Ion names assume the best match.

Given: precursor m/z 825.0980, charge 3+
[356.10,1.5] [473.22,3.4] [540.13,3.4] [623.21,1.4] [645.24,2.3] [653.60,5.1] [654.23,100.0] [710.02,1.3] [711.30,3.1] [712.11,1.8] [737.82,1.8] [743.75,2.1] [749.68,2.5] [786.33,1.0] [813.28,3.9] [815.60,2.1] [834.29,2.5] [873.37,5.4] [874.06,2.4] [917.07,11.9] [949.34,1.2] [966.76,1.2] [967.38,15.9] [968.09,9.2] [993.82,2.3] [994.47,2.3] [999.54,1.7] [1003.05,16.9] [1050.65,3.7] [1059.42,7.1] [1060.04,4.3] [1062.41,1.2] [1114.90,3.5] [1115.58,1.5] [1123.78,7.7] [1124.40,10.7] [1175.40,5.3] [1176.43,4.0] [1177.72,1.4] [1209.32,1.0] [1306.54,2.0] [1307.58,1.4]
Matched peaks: 834.29 (y8), 873.37 (y16²⁺), 917.07 (y17²⁺), 967.38 (y18²⁺), 1003.05 (y19²⁺), 1059.42 (y20²⁺), 1124.40 (y21²⁺)
Putative peptide: ILELATSPELEAVC[+57.0215]ISPGPSHPR (confidence 90%)
Error: +1.6 ppm
Matched intensity: 27%
Backbone bonds with an ion: 7 of 22
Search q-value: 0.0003
Taxon: Akkermansia muciniphila
Observed mass: 2472.272 Da
Order taken from the database: P8-I15, S16-R23

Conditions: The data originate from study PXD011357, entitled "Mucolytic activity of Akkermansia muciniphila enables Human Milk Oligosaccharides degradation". Sample from Akkermansia muciniphila ATCC BAA-835. Sample details: strain: Muc T (ATCC BAA-835); material: cells; genotype: wild type; medium: basal medium with 0.5% purified mucin; time: 15 h. The peptides come from proteins digested with trypsin. Mass spectrometer: LTQ Orbitrap. Fragmentation method: CID. The fragment scans are low resolution (about ±0.5 m/z).